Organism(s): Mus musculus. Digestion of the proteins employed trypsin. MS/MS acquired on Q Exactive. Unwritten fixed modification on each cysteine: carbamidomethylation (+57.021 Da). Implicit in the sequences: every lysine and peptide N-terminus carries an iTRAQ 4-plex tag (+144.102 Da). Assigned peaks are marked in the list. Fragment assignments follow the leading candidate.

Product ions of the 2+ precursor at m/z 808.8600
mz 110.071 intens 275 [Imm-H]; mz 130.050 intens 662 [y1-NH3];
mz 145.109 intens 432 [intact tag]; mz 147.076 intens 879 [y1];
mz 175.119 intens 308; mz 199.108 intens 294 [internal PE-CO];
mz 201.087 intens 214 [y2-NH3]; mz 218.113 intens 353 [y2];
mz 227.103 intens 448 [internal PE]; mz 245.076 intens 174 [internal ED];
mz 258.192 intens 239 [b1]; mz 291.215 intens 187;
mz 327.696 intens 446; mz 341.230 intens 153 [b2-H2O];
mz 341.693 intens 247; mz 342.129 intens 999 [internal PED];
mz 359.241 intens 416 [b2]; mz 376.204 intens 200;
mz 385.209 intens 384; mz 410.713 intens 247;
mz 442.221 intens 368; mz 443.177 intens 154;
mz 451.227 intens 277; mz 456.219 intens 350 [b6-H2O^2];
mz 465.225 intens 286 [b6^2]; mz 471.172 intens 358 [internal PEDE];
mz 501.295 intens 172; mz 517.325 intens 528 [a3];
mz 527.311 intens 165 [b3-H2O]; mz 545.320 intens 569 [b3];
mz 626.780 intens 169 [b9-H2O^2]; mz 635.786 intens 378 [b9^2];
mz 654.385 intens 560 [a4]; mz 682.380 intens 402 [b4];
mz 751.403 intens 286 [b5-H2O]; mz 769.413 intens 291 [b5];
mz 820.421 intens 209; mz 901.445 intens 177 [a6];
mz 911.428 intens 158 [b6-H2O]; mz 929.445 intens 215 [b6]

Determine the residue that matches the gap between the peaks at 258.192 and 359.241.
They sit 101.049 apart, and that matches threonine (T) (residue mass 101.048).

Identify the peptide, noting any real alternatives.
LTWHSCPEDEAQ, probability 99%

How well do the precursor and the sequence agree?
Compared with the calculated m/z (808.8602), the error amounts to -0.3 ppm.